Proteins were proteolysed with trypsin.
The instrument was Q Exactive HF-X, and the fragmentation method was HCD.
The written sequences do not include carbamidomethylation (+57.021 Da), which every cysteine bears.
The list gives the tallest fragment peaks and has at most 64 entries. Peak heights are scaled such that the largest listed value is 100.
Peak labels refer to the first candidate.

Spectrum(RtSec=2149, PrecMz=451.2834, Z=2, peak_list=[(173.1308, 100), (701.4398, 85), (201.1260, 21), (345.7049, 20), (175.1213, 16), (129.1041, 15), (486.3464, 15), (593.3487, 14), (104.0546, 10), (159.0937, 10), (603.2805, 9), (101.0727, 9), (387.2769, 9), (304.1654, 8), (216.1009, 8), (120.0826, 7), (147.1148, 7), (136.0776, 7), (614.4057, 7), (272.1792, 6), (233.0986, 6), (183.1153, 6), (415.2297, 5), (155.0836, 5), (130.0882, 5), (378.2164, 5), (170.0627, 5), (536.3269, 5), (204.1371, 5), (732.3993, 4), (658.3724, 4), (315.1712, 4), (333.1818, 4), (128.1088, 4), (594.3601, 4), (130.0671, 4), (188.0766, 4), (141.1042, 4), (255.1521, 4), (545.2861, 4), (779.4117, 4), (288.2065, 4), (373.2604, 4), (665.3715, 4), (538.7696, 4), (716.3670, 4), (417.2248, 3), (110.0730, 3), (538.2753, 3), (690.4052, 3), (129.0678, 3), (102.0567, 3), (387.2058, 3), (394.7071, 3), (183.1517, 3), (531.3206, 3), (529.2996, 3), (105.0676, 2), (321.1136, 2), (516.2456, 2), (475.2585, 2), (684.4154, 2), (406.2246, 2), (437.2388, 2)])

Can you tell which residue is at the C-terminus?
The residue is arginine (R).

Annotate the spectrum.
m/z 175.1213: y1 +R
m/z 288.2065: y2 +L
m/z 387.2769: y3 +V
m/z 486.3464: y4 +V
m/z 614.4057: y5 +Q
m/z 701.4398: y6 +S
m/z 201.1260: b2 +TV
m/z 684.4154: y6-17
m/z 183.1153: b2-18
m/z 173.1308: a2
m/z 216.1009: internal-SQ
m/z 315.1712: internal-VSQ
m/z 101.0727: imm Q

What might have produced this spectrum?
TVSQVVLR (confidence 99%)

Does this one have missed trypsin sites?
Missed sites: 0.